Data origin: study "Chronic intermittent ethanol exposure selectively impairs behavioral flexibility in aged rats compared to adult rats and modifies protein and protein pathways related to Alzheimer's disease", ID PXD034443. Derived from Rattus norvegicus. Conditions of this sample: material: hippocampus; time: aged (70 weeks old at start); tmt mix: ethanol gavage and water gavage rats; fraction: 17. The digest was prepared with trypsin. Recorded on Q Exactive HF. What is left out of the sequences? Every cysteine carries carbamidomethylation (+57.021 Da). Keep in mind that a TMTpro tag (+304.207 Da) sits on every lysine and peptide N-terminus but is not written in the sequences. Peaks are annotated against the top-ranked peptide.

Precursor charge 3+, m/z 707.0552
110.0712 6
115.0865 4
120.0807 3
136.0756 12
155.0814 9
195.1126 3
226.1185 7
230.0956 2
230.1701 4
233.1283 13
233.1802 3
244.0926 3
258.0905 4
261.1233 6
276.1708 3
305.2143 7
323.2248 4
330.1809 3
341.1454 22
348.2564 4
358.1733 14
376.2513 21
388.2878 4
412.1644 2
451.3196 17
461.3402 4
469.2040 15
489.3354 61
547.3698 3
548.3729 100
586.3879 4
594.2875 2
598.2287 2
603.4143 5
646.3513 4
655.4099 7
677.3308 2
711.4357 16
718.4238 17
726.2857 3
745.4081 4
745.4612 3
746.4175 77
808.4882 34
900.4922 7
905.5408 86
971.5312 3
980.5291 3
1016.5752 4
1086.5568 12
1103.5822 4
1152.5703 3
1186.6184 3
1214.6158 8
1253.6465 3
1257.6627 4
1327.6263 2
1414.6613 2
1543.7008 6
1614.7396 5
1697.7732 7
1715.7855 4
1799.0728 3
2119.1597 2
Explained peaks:
| m/z | ion |
|---|---|
| 451.3196 | y1+ |
| 548.3729 | y2+ |
| 711.4357 | y3+ |
| 808.4882 | y4+ |
| 905.5408 | y5+ |
| 376.2513 | b1+ |
| 489.3354 | b2+ |
| 586.3879 | b3+ |
| 746.4175 | b4+ |
| 900.4922 | b6+ |
| 971.5312 | b7+ |
| 1086.5568 | b8+ |
| 1214.6158 | b9+ |
| 1016.5752 | y6-NH3+ |
| 348.2564 | a1+ |
| 461.3402 | a2+ |
| 718.4238 | a4+ |
| 1186.6184 | a9+ |
| 2119.1597 | precursor+ |
| 155.0814 | int PG |
| 195.1126 | int PP |
| 226.1185 | int QP |
| 230.0956 | int PC-CO |
| 233.1283 | int PY-CO |
| 244.0926 | int DQ |
| 258.0905 | int PC |
| 261.1233 | int PY |
| 341.1454 | int DQP |
| 358.1733 | int PPY |
| 412.1644 | int PCPG |
| 469.2040 | int PGADQ |
| 598.2287 | int PCPGAD |
| 136.0756 | immonium Y |
| 305.2143 | intact tag |
Suggested sequence: ALPCPGADQPPYPK (0.99)
Chemical formula: C84[13C]14H153N19[15N]4O26S
Calculated monoisotopic mass: 2118.1429 Da
Explained intensity: 85%
Cleavages seen: 12 of 13
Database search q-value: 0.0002
Residues whose order the peaks leave open: P5-G6